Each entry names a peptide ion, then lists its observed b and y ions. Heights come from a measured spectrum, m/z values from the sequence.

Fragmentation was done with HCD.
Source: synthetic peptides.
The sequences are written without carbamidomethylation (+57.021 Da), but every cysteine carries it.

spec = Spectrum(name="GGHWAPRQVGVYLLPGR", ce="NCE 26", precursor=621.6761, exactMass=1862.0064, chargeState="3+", productMz=np.array([175.119, 252.109, 329.193, 359.716, 381.693, 438.188, 442.277, 445.723, 495.257, 509.226, 523.768, 555.361, 573.302, 629.375, 654.833, 677.901, 711.375, 713.420, 718.425, 767.917, 806.460, 817.493, 874.515, 989.506, 1046.528, 1145.596]), y=np.array([20, 400, 140, 20, 20, 140, 150, 30, 100, 170, 100, 160, 230, 20, 180, 530, 130, 760, 200, 50, 1000, 30, 110, 10, 20, 40]), assignment=["y1", "b3", "y3", "y6 2+", "b7 2+", "b4", "y4", "b8 2+", "b9 2+", "b5", "b10 2+", "y5", "b11 2+", "y11 2+", "b12 2+", "y12 2+", "b13 2+", "y13 2+", "y6", "b14 2+", "y14 2+", "y7", "y8", "b9", "b10", "b11"])

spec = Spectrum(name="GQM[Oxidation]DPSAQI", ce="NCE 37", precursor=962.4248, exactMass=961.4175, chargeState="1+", productMz=np.array([186.087, 260.160, 331.198, 333.123, 448.150, 515.282, 703.272]), y=np.array([1000, 330, 110, 250, 330, 580, 140]), assignment=["b2", "y2", "y3", "b3", "b4", "y5", "b7"])

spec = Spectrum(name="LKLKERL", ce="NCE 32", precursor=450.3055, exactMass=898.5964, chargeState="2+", productMz=np.array([242.186, 288.203, 329.716, 355.270, 384.758, 393.763, 417.246, 545.341, 658.425, 786.520]), y=np.array([120, 40, 30, 50, 20, 450, 90, 520, 1000, 100]), assignment=["b2", "y2", "y5 2+", "b3", "b6 2+", "y6 2+", "y3", "y4", "y5", "y6"])

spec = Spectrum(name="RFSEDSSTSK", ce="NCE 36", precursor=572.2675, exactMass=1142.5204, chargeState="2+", productMz=np.array([147.113, 234.145, 335.193, 422.225, 509.257, 520.251, 635.278, 722.310, 809.342, 840.358, 910.390, 997.422]), y=np.array([770, 630, 160, 50, 170, 160, 1000, 340, 370, 50, 260, 170]), assignment=["y1", "y2", "y3", "y4", "y5", "b4", "b5", "b6", "b7", "y8", "b8", "b9"])

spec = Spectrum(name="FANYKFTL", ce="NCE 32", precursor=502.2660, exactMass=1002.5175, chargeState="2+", productMz=np.array([132.102, 219.113, 233.150, 333.156, 380.218, 436.719, 496.219, 508.313, 624.314, 671.376, 771.382, 785.419, 856.456, 872.430]), y=np.array([420, 1000, 320, 370, 80, 20, 110, 610, 410, 350, 220, 600, 410, 160]), assignment=["y1", "b2", "y2", "b3", "y3", "b7 2+", "b4", "y4", "b5", "y5", "b6", "y6", "y7", "b7"])

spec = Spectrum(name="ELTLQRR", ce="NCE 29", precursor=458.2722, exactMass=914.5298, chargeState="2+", productMz=np.array([175.119, 243.134, 286.685, 331.220, 337.209, 344.182, 393.751, 459.279, 572.363, 673.410, 741.425]), y=np.array([870, 220, 100, 30, 250, 110, 1000, 110, 100, 160, 340]), assignment=["y1", "b2", "y4 2+", "y2", "y5 2+", "b3", "y6 2+", "y3", "y4", "y5", "b6"])

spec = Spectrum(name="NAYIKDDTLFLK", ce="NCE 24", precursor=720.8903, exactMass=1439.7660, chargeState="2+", productMz=np.array([147.113, 186.087, 260.197, 349.151, 407.265, 461.219, 462.235, 490.277, 517.761, 520.349, 546.819, 590.330, 591.295, 621.397, 628.350, 647.838, 663.869, 705.357, 736.424, 820.384, 851.451, 921.431, 979.546, 1034.515, 1092.630, 1181.584, 1255.693, 1294.668]), y=np.array([270, 360, 320, 960, 150, 10, 240, 110, 60, 40, 100, 20, 80, 220, 990, 20, 290, 80, 140, 130, 430, 60, 1000, 240, 740, 270, 310, 150]), assignment=["y1", "b2", "y2", "b3", "y3", "b8 2+", "b4", "y8 2+", "b9 2+", "y4", "y9 2+", "b5", "b10 2+", "y5", "y10 2+", "b11 2+", "y11 2+", "b6", "y6", "b7", "y7", "b8", "y8", "b9", "y9", "b10", "y10", "b11"])

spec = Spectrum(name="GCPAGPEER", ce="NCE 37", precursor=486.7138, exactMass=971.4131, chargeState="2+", productMz=np.array([175.119, 218.059, 304.162, 378.188, 530.257, 587.278, 658.315, 755.368]), y=np.array([210, 200, 90, 220, 120, 600, 540, 1000]), assignment=["y1", "b2", "y2", "y7 2+", "y4", "y5", "y6", "y7"])

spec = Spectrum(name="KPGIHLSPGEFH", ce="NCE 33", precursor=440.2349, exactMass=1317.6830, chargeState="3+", productMz=np.array([156.077, 226.155, 267.163, 293.635, 303.145, 323.705, 337.151, 367.221, 396.261, 432.188, 462.222, 489.209, 533.319, 547.275, 586.262, 595.801, 673.294, 733.436, 786.378, 923.437, 1036.521]), y=np.array([1000, 20, 100, 210, 240, 30, 10, 50, 30, 40, 80, 110, 210, 20, 250, 110, 110, 20, 30, 20, 10]), assignment=["y1", "b2", "b5 2+", "y5 2+", "y2", "b6 2+", "y6 2+", "b7 2+", "b4", "y3", "y8 2+", "y4", "b5", "y10 2+", "y5", "y11 2+", "y6", "b7", "y7", "y8", "y9"])

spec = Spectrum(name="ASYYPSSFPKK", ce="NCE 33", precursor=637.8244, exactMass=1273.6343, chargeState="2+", productMz=np.array([147.113, 159.076, 275.208, 322.140, 372.261, 395.727, 477.258, 485.203, 519.329, 582.256, 606.361, 693.393, 790.446, 953.509, 1116.572]), y=np.array([80, 40, 60, 90, 410, 110, 30, 20, 50, 20, 70, 110, 1000, 190, 40]), assignment=["y1", "b2", "y2", "b3", "y3", "y7 2+", "y8 2+", "b4", "y4", "b5", "y5", "y6", "y7", "y8", "y9"])

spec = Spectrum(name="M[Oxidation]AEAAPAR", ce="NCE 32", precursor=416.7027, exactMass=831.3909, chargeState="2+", productMz=np.array([175.119, 219.080, 343.209, 348.122, 414.246, 485.283, 614.326, 685.363]), y=np.array([360, 450, 610, 150, 410, 1000, 930, 380]), assignment=["y1", "b2", "y3", "b3", "y4", "y5", "y6", "y7"])

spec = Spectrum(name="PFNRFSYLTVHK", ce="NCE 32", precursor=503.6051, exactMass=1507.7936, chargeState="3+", productMz=np.array([147.113, 245.128, 258.140, 284.172, 299.190, 331.674, 375.190, 380.721, 383.240, 456.722, 484.288, 513.264, 515.273, 563.788, 575.822, 597.372, 632.844, 662.341, 681.851, 706.378, 749.373, 760.435, 847.467, 912.436, 994.536, 1025.520, 1126.568, 1225.636]), y=np.array([260, 70, 60, 400, 20, 40, 120, 10, 80, 100, 240, 70, 60, 80, 20, 150, 410, 30, 20, 1000, 170, 70, 30, 200, 30, 50, 110, 120]), assignment=["y1", "b2", "b4 2+", "y2", "y5 2+", "b5 2+", "b6 2+", "y6 2+", "y3", "b7 2+", "y4", "b8 2+", "b4", "b9 2+", "y9 2+", "y5", "y10 2+", "b5", "b11 2+", "y11 2+", "b6", "y6", "y7", "b7", "y8", "b8", "b9", "b10"])

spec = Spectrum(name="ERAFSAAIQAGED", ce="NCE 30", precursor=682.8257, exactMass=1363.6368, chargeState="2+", productMz=np.array([134.045, 263.087, 320.109, 357.188, 367.185, 391.146, 423.727, 487.756, 519.205, 523.275, 551.786, 632.289, 662.326, 733.363, 846.447, 974.505, 1045.542, 1102.564]), y=np.array([90, 190, 180, 50, 70, 290, 200, 250, 150, 170, 80, 50, 130, 640, 1000, 960, 510, 280]), assignment=["y1", "y2", "y3", "b3", "b7 2+", "y4", "b8 2+", "b9 2+", "y5", "b10 2+", "b11 2+", "y6", "b6", "b7", "b8", "b9", "b10", "b11"])

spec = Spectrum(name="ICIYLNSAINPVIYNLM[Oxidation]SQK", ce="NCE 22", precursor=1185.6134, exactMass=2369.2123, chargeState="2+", productMz=np.array([274.122, 362.203, 387.206, 550.269, 622.323, 663.353, 736.366, 777.396, 899.429, 935.466, 1012.513, 1048.550, 1162.593, 1208.634, 1322.677, 1435.761, 1471.798, 1593.830, 1707.873]), y=np.array([200, 200, 100, 400, 200, 200, 500, 300, 900, 200, 400, 600, 500, 1000, 900, 400, 100, 200, 100]), assignment=["b2", "y3", "b3", "b4", "y5", "b5", "y6", "b6", "y7", "b8", "y8", "b9", "b10", "y10", "y11", "y12", "b13", "y14", "y15"])